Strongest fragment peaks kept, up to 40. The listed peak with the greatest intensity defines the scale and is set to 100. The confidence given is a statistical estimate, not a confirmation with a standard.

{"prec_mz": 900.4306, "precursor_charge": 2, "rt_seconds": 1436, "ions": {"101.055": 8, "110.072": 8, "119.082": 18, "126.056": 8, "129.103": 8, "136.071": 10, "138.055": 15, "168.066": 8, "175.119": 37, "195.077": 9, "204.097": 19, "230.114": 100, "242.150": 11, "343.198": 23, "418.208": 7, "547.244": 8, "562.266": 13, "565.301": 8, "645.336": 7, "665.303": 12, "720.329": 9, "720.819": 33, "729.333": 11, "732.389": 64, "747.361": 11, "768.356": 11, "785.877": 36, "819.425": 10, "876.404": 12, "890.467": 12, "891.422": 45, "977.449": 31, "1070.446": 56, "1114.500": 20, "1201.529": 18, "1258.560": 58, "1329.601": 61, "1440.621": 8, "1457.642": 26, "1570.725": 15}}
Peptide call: TQIQAGSHTETVEQDR
Match probability: 99%
Modified residues: none
Formula: C72H118N24O30
Theoretical neutral mass: 1798.8446 Da
Error: +1.2 ppm
Organism: Homo sapiens
Measured neutral mass: 1798.847 Da
Cleavage: one end was not made by the enzyme
Residues whose order the peaks leave open: T1-Q2, T11-V12, Q14-D15
Fragment ions:
* 175.119 = y1
* 418.208 = y3
* 547.244 = y4
* 747.361 = y6
* 876.404 = y7
* 977.449 = y8
* 1114.500 = y9
* 1201.529 = y10
* 1258.560 = y11
* 1329.601 = y12
* 665.303 = y12++
* 1457.642 = y13
* 729.333 = y13++
* 1570.725 = y14
* 785.877 = y14++
* 230.114 = b2
* 343.198 = b3
* 1440.621 = y13-NH3
* 720.329 = y13-H2O++
* 720.819 = y13-NH3++
* 891.422 = precursor-H2O++
* 242.150 = int(QI)
* 110.072 = immonium H

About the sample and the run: Species of origin: Homo sapiens. The sample: material: saliva. The digestion used trypsin. The data come from Q Exactive.